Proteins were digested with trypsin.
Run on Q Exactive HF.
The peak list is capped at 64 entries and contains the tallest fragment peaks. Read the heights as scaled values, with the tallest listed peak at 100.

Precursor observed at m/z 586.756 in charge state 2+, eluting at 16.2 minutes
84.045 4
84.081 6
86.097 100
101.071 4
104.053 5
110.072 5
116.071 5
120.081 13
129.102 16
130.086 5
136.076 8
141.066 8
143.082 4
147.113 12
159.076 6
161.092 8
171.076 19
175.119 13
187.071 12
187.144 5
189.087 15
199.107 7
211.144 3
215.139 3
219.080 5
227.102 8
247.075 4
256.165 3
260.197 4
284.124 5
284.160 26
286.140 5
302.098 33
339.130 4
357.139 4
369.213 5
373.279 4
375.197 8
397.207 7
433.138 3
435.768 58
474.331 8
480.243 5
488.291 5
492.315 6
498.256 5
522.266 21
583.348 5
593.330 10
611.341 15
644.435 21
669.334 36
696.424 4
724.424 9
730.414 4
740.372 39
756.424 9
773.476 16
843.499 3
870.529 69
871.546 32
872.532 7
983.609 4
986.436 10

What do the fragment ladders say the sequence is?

The precursor m/z of 586.756 at charge 2+ translates to a neutral mass of 1171.497 Da.

We read the y series from the C-terminus, starting from water plus a proton (19.018):
y1 175.119: +156.101 = R
y3 375.197: +200.078 = a gap (could be A + E, or C + P, in either order)
y4 522.266: +147.069 = F
y5 669.334: +147.068 = F
y6 740.372: +71.038 = A
y8 986.436: +246.064 = a gap (could be D + M, in either order)
Delta mass, final y ion to intact peptide (MH+): 186.07 = a gap (could be W, or A + D, or E + G, in either order)

b series, read from the N-terminus, beginning at a proton (1.007):
b? 187.071: +186.064 = a gap (could be W, or A + D, or E + G, in either order)
b? 302.098: +115.027 = D
b? 433.138: +131.040 = M

The steps fix [gap 186.064]DMAFF[gap 200.078]R, where a mass stands for residues that they leave open.

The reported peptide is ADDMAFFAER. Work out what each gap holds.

186.064 = AD (calculated 186.064)
200.078 = AE (calculated 200.080)
The whole peptide comes to 1171.497 Da, against 1171.497 measured.

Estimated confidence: confident
Marked peaks: 740.37 = y_6, 669.33 = y_5, 302.10 = b_3, 522.27 = y_4, 175.12 = y_1, 120.08 = F immonium, 187.07 = b_2, 986.44 = y_8, 375.20 = y_3, 159.08 = a_2, 104.05 = M immonium, 84.05 = E-H2O immonium, 433.14 = b_4